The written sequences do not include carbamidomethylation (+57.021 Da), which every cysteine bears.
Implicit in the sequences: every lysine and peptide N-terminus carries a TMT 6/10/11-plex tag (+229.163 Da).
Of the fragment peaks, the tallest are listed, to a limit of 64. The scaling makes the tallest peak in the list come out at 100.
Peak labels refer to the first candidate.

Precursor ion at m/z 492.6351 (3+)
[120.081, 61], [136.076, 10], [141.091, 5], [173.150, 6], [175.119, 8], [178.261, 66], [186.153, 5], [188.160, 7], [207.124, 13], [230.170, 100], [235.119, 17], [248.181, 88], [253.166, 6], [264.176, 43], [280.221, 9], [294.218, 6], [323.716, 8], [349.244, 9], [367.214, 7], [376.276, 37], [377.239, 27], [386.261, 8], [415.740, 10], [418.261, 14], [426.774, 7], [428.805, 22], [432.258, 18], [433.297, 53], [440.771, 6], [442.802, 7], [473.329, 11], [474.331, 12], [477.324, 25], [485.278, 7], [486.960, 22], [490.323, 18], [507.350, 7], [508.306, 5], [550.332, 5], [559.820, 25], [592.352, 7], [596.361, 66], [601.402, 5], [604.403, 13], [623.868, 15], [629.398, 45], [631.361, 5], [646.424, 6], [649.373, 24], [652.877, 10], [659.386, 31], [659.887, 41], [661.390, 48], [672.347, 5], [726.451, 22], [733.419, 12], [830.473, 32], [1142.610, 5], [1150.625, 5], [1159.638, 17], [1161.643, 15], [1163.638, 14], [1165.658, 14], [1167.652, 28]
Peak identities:
- y1 +K, 376.276
- y2 +G, 433.297
- y3 +Y, 596.361
- y4 +H, 733.419
- y4²⁺, 367.214
- y5 +P, 830.473
- y5²⁺, 415.740
- y7²⁺ +LR, 550.332
- b1 +F, 377.239
- b2 +L, 490.323
- b3 +R, 646.424
- b3²⁺, 323.716
- b5²⁺ +PH, 440.771
- y6-NH3²⁺, 485.278
- b3-NH3, 629.398
- b4-NH3, 726.451
- b5-NH3²⁺, 432.258
- a1, 349.244
- parent-NH3³⁺, 486.960
- immonium F, 120.081
- immonium Y, 136.076
- intact tag, 230.170
Likeliest peptide: FLRPHYGK
Posterior probability: 99%
PTMs: only the fixed ones | Elemental formula: C65[13C]8H112N16[15N]2O14 | Calculated monoisotopic mass: 1474.8814 Da | Precursor error: +1.4 ppm | Explained intensity: 44% | Cleavages seen: 7 of 7 | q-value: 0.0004 | Precursor neutral mass: 1474.883 Da | Residues whose order the peaks leave open: none

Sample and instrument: This one is from Cricetulus griseus. Experimental condition: tmt channels: CHO-K1-IgG cells, CHL-YN-IgG cells, lung tissue (triplicates); fraction: 23. The digesting enzyme was trypsin. Instrument: Orbitrap Fusion Lumos (fragmentation by HCD).